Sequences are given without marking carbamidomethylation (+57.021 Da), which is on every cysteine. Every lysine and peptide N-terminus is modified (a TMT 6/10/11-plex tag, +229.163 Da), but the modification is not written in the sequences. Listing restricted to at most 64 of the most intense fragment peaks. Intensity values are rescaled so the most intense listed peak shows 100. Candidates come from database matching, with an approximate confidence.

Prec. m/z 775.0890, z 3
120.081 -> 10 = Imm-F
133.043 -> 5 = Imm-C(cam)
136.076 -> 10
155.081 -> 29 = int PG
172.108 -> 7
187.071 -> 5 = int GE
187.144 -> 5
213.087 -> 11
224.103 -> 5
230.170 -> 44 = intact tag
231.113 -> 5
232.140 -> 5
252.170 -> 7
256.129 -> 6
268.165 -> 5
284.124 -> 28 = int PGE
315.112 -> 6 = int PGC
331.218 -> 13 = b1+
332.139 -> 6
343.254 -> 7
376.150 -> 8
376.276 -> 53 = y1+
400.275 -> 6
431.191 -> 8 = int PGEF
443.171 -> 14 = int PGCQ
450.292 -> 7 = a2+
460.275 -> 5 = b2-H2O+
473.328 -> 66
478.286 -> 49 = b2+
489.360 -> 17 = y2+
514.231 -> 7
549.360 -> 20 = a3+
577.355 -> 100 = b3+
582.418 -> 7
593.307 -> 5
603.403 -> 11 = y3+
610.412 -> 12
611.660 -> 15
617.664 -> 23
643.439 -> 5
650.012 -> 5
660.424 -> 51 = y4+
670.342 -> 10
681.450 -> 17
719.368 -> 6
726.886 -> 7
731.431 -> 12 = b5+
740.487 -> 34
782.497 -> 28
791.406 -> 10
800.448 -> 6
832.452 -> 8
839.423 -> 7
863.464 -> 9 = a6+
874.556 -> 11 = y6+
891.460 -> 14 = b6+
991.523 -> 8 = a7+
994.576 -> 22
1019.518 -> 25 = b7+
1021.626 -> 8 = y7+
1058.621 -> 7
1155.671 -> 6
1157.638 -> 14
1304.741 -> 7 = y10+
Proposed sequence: TFVPGCQPGEFTLGNIK (confident)
Elemental formula: C100[13C]8H169N23[15N]2O29S; Calculated monoisotopic mass: 2322.2448 Da; Matched intensity: 57%; Cleavages seen: 12 of 16; Precursor neutral mass: 2322.245 Da

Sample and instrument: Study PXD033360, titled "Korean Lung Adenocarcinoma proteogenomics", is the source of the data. Taxon: Homo sapiens. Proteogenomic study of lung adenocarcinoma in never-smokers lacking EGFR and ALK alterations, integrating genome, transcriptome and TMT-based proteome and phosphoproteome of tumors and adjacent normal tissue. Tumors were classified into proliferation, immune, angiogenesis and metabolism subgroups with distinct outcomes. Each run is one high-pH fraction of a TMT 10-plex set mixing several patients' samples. Sample conditions: material: lung tissue; clinical group: never-smoker lung adenocarcinoma without EGFR or ALK alteration; extract: tryptic peptides, high-pH reversed-phase fraction, global proteome; fraction: 16. enzyme=trypsin. The spectra come from Q Exactive, and fragmentation was by HCD.